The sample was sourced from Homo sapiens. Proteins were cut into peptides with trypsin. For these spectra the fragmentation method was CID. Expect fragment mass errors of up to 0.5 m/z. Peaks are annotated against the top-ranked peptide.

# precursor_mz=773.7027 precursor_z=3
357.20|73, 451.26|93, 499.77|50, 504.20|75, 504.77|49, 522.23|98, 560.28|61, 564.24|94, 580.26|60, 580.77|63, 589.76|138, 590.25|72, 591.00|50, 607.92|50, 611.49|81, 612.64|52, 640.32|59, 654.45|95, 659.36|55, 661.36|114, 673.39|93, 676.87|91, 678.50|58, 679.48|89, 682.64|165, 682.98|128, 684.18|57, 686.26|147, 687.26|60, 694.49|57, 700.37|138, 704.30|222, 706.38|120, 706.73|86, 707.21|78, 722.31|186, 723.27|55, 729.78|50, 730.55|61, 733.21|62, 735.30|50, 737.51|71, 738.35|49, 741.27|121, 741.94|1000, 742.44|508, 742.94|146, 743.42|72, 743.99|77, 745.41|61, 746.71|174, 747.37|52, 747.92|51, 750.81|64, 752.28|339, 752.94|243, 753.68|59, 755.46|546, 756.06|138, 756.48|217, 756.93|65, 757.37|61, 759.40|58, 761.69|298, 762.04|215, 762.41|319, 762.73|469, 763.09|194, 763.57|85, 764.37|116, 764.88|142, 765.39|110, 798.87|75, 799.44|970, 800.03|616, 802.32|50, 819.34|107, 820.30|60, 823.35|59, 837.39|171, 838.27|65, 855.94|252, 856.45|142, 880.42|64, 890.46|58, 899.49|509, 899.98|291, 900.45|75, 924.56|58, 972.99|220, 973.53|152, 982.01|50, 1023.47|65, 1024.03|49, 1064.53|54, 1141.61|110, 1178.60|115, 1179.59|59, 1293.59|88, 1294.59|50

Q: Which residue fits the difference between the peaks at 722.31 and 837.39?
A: The spacing comes out at 115.08. That corresponds to aspartate (D), residue mass 115.03.

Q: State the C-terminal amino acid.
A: That is lysine (K).

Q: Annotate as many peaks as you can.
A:
451.26 y1
741.94 y10^2
799.44 y11^2
855.94 y12^2
899.49 y13^2
972.99 y14^2
1023.47 y15^2
682.98 y15^3
522.23 b5
722.31 b7
837.39 b8
761.69 b14^2
357.20 b4-H2O
504.20 b5-H2O
704.30 b7-H2O
819.34 b8-H2O
752.28 b14-H2O^2
564.24 y2 or y7^2
661.36 y3 or b12^2
723.27 b7 13C
820.30 b8-H2O 13C
838.27 b8 13C

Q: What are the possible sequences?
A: DSATM(ox)SLDPEEEAEHPIK(tmtpro) (99%)

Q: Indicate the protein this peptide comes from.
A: Protein-glutamine gamma-glutamyltransferase E (TGM3, Q08188), residues 537 to 554.

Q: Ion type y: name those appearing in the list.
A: y1, y10, y11, y12, y13, y14 and y15.